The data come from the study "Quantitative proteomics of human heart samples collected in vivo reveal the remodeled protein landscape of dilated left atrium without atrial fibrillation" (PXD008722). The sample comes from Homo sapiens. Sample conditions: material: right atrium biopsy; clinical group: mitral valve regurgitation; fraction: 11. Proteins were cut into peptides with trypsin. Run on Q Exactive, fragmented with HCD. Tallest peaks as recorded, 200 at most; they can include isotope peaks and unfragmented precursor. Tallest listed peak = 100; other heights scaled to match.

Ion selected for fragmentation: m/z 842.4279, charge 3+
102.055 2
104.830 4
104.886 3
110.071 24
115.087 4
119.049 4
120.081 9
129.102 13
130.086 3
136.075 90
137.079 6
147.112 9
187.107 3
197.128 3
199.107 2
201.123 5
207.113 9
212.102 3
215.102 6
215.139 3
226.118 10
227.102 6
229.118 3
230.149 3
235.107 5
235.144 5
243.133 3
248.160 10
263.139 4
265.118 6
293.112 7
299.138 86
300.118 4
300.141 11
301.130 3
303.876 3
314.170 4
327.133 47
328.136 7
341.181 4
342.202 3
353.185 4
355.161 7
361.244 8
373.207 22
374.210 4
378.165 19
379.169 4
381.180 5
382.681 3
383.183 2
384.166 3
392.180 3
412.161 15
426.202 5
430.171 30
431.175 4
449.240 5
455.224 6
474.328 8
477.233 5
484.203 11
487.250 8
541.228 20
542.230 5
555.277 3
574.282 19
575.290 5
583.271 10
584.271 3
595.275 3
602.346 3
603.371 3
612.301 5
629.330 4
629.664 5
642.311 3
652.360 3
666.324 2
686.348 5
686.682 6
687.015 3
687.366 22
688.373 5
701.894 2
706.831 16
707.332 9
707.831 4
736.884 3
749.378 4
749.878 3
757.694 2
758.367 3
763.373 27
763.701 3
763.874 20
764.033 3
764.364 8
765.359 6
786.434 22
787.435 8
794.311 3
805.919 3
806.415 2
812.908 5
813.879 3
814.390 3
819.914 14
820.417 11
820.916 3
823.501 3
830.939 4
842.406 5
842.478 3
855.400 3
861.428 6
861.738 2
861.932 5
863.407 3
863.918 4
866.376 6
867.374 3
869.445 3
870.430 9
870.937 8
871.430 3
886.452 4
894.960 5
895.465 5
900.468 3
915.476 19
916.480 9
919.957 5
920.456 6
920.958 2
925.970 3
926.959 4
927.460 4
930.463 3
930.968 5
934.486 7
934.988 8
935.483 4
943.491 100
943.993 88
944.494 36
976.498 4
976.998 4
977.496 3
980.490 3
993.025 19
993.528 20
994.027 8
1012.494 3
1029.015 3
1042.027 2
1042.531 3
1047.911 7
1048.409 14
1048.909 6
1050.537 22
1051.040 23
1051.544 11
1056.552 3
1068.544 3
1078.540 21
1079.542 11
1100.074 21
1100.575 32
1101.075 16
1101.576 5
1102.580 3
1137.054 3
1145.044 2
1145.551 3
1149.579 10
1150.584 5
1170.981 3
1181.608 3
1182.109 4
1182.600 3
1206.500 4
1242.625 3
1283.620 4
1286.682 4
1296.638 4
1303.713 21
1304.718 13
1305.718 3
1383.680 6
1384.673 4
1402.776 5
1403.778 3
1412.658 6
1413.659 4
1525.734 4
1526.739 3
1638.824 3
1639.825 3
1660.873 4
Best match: YYVDVPQEEVPFRYHELITK
Est. probability: 0.99
PTMs: none
Monoisotopic mass: 2524.2638 Da
Matched intensity: 59%
Bonds covered: 14 of 19
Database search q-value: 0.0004
Protein: Tubulin-specific chaperone cofactor E-like protein (TBCEL, Q5QJ74)
Protein's organism: Homo sapiens
Observed mass: 2524.262 Da
Interpreted peaks:
147.112  y1
248.160  y2
361.244  y3
474.328  y4
603.371  y5
1303.713  y10
652.360  y10++
1402.776  y11
701.894  y11++
1660.873  y13
830.939  y13++
894.960  y14++
943.491  y15++
993.025  y16++
1050.537  y17++
1100.074  y18++
1181.608  y19++
327.133  b2
426.202  b3
541.228  b4
129.102  y1-H2O
130.086  y1-NH3
230.149  y2-H2O
1286.682  y10-NH3
934.486  y15-H2O++
1042.027  y17-NH3++
299.138  a2
187.107  internal VD-CO
197.128  internal VP
201.123  internal EV-CO
215.102  internal VD
215.139  internal IT
226.118  internal PQ
229.118  internal EV
235.144  internal YV-CO
243.133  internal EL
263.139  internal YV
301.130  internal YH
314.170  internal VDV
355.161  internal PQE
378.165  internal YVD
412.161  internal YHE-H2O
430.171  internal YHE
477.233  internal YVDV
484.203  internal PQEE
583.271  internal PQEEV
102.055  immonium E
110.071  immonium H
120.081  immonium F
136.075  immonium Y
137.079  immonium Y M+1
300.141  a2 M+1
328.136  b2 M+1
379.169  internal YVD M+1
431.175  internal YHE M+1
542.230  b4 M+1
584.271  internal PQEEV M+1
895.465  y14++ M+1
934.988  y15-H2O++ M+1
935.483  y15-H2O++ M+2
943.993  y15++ M+1
944.494  y15++ M+2
993.528  y16++ M+1
994.027  y16++ M+2
1042.531  y17-NH3++ M+1
1051.040  y17++ M+1
1051.544  y17++ M+2
1100.575  y18++ M+1
1101.075  y18++ M+2
1101.576  y18++ M+3
1182.109  y19++ M+1
1304.718  y10 M+1
1305.718  y10 M+2
1403.778  y11 M+1